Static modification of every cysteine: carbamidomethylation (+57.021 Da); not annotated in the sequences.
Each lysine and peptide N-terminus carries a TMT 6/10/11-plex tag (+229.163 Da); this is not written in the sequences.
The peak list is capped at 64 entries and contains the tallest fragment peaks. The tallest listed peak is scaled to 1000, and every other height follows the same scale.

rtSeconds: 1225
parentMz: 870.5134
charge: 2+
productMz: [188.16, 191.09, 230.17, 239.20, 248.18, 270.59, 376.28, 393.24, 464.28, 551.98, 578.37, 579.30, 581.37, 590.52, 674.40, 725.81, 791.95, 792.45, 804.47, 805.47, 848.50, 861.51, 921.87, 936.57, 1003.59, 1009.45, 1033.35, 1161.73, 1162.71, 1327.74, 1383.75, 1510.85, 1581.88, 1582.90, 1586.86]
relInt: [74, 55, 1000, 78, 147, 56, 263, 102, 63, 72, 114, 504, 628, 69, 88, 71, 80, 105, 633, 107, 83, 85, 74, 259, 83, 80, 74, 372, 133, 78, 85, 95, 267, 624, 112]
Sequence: YADKPETTK 0.99
Calculated monoisotopic mass: 1739.0074 Da | Matched intensity: 60% | Bond coverage: 6 of 8 | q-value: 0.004 | Measured neutral mass: 1739.012 Da
Annotation: 230.17 is intact tag, 376.28 is y1, 393.24 is b1, 464.28 is b2, 578.37 is y3, 579.30 is b3, 581.37 is y6 2+, 674.40 is y8 2+, 804.47 is y5, 861.51 is p-H2O 2+, 936.57 is b4, 1161.73 is y6

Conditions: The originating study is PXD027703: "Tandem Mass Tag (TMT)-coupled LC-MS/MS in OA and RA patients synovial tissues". The biological material was derived from Homo sapiens. Experimental condition: run type: fraction series; material: synovial tissue; mixed groups: rheumatoid arthritis pools and osteoarthritis pools; extract: high pH reversed-phase peptide fraction. Enzyme used for proteolysis: trypsin. Instrument: Q Exactive (fragmentation by HCD).